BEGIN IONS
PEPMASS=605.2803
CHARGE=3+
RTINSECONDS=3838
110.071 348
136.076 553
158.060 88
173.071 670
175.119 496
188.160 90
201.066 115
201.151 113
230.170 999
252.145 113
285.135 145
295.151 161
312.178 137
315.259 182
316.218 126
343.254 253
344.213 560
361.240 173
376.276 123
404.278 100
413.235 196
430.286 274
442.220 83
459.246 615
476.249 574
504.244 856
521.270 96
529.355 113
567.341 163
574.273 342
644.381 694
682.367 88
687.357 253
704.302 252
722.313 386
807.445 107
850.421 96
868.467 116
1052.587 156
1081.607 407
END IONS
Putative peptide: (+229.16)-NC(+57.02)W(+31.99)QNYLDFHR
Match confidence: fairly confident, 90%
Modified residues: a TMT 6/10/11-plex tag on the N-terminus, carbamidomethylation on C2 and dioxidation on W3; Molecular formula: C77[13C]4H113N22[15N]O23S; Calculated mass: 1812.8205 Da; Bonds covered: 9 of 10; Organism: Mus musculus; Observed mass: 1812.819 Da
Fragment matches:
y1: 175.119
y2: 312.178
y3: 459.246
y4: 574.273
y5: 687.357
y6: 850.421
b1: 344.213
b2: 504.244
b3: 722.313
y2-NH3: 295.151
y3-NH3: 442.220
b3-H2O: 704.302
a1: 316.218
a2: 476.249
int(FH): 285.135
imm. H: 110.071
imm. Y: 136.076
whole tag: 230.170

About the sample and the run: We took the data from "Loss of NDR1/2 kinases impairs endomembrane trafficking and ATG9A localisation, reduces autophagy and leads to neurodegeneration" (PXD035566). Taxonomy: Mus musculus. Proteins were proteolysed with trypsin. Run on Orbitrap Eclipse, fragmented with HCD.